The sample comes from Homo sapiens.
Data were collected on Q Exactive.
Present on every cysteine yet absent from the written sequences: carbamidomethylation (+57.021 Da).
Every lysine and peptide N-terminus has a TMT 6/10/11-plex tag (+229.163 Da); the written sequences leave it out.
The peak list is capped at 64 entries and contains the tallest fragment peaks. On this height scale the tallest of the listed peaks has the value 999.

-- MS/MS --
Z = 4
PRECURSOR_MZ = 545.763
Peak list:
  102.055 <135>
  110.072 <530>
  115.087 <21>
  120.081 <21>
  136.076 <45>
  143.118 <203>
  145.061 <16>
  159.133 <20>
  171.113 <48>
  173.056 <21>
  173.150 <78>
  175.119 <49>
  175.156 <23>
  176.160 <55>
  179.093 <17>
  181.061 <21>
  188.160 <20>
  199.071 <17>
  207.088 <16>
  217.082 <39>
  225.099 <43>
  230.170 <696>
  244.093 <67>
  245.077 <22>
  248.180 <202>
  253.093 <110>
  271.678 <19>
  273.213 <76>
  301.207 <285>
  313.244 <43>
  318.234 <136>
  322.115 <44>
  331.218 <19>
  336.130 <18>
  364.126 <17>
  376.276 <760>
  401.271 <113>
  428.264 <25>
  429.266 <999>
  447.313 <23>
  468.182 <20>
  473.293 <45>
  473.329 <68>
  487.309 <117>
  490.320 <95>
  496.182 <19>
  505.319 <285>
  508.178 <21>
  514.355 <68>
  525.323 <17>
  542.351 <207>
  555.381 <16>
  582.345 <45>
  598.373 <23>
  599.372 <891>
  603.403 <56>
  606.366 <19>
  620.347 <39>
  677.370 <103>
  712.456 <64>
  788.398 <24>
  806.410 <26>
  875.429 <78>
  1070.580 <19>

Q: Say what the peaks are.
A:
376.28 → y1 +K
505.32 → y2 +E
620.35 → y3 +D
677.37 → y4 +G
806.41 → y5 +E
301.21 → b1 +A
429.27 → b2 +Q
542.35 → b3 +L
599.37 → b4 +G
712.46 → b5 +I
487.31 → y2-H2O
788.40 → y5-H2O
875.43 → y6-H3PO4
525.32 → b3-NH3
582.35 → b4-NH3
273.21 → a1
401.27 → a2
514.36 → a3
143.12 → internal LG-CO
145.06 → internal GD-CO
171.11 → internal LG
173.06 → internal GD
217.08 → internal ED-CO
225.10 → internal DH-CO
244.09 → internal NE
245.08 → internal ED
253.09 → internal DH
496.18 → internal NEDH
102.06 → imm E
110.07 → imm H
230.17 → intact tag

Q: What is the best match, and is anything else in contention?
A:
* AQLGINEDHS(ph)EGDEK (confidence 99%)

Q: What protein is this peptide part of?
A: Cytospin-A (SPECC1L, Q69YQ0), residues 211 to 225.

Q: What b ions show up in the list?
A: b1, b2, b3, b4 and b5.